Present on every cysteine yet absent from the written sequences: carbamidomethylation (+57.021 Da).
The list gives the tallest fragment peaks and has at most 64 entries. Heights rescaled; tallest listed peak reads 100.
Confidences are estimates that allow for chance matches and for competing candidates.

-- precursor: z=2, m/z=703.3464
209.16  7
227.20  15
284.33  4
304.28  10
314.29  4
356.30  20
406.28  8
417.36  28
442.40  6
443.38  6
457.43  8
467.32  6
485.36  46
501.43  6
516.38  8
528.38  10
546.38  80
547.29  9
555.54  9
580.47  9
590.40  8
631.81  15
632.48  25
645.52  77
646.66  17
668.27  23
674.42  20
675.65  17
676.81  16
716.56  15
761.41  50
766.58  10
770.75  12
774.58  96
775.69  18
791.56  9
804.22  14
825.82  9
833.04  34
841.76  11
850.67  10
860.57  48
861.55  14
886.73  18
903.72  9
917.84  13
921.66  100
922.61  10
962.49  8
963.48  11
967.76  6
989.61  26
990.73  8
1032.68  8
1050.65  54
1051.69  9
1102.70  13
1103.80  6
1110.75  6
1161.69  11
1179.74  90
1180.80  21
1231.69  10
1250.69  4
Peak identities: 304.28 = y2, 417.36 = y3, 546.38 = y4, 645.52 = y5, 774.58 = y6, 921.66 = y7, 1050.65 = y8, 1179.74 = y9, 590.40 = y9^2, 1250.69 = y10, 227.20 = b2, 356.30 = b3, 485.36 = b4, 632.48 = b5, 761.41 = b6, 860.57 = b7, 989.61 = b8, 1102.70 = b9, 1231.69 = b10, 528.38 = y4-H2O, 314.29 = y5-H2O^2, 1032.68 = y8-H2O, 1161.69 = y9-H2O, 209.16 = b2-H2O, 467.32 = b4-H2O, 457.43 = a4, 547.29 = y4 iso1, 646.66 = y5 iso1, 775.69 = y6 iso1, 861.55 = b7 iso1, 922.61 = y7 iso1, 990.73 = b8 iso1, 1051.69 = y8 iso1, 1103.80 = b9 iso1, 1180.80 = y9 iso1
Match: (ac)-IAEEFEVELER
Confidence: 90%
Other contenders: none close
PTMs: acetylation on the N-terminus; Elemental formula: C62H96N14O23; Mass error: +0.7 ppm; Intensity explained: 74%; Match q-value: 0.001; Protein match: Pyruvate carboxylase, mitochondrial (PC, P11498); Protein positions: 1044-1054; Protein's organism: Homo sapiens; Precursor neutral mass: 1404.678 Da

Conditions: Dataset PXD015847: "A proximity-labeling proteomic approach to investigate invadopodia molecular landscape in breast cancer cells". The sample under study is from Homo sapiens. Digestion of the proteins employed trypsin. Instrument = LTQ Orbitrap Velos. Fragment m/z values are accurate only to about 0.5.